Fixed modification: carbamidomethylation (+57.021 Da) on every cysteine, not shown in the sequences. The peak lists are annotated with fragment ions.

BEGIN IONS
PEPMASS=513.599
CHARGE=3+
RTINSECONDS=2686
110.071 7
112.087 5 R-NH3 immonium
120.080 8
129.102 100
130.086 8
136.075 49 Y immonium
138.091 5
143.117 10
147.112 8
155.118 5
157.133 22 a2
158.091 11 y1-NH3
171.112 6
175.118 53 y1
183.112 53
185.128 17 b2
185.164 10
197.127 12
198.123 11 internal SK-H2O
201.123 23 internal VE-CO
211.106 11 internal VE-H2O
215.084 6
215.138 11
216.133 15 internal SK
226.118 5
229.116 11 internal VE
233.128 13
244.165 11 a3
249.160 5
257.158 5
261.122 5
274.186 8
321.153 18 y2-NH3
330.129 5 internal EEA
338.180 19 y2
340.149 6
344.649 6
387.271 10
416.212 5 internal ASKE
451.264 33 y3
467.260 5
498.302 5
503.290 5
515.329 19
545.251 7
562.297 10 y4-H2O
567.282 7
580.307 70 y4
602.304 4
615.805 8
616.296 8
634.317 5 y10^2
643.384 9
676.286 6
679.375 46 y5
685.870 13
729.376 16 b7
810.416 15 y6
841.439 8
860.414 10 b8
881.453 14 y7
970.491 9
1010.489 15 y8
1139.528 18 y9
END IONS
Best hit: IASKEEAMVEIYR 0.99
Formula: C67H111N17O22S; Intensity explained: 56%; Backbone bonds with an ion: 11 of 12; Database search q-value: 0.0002; From protein: DNA-directed RNA polymerase subunit beta (rpoB, A0A0K2GAJ6); Position in protein: 363-375; Taxon: Nitrospira moscoviensis; Precursor neutral mass: 1537.775 Da; Stretches of unproven order: I1-A2

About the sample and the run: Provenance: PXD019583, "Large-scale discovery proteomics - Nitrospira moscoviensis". The sample comes from Nitrospira moscoviensis. The sample: run type: fraction series; strain: M-1; genome: NZ_CP011801.1; material: cells; medium: NOB mineral salts medium with nitrite; setting: membrane bioreactor, steady state; extract: soluble protein fraction, high pH reversed-phase fractionated; fraction: high pH fraction 3. The enzyme used for digestion was trypsin. For these measurements the instrument was Q Exactive.